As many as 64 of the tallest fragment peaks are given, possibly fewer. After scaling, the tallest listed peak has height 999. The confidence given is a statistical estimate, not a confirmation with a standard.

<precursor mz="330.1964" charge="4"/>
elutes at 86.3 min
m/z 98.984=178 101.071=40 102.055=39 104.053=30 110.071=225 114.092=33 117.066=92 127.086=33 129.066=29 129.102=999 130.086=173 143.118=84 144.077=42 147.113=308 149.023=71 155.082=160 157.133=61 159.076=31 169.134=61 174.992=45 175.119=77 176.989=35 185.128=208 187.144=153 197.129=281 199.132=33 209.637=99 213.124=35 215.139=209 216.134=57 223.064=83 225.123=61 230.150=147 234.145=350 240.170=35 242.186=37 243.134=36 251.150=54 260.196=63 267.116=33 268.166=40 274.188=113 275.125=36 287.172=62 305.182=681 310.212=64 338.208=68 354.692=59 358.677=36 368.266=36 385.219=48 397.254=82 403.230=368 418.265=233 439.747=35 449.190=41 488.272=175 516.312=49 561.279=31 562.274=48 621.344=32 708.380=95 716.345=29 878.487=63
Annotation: no assignments
Proposed peptide: unassigned
Observed mass: 1316.756 Da

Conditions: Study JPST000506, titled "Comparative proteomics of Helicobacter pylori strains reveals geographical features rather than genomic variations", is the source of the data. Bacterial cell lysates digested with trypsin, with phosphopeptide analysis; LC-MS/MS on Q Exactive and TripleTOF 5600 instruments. Enzyme: trypsin.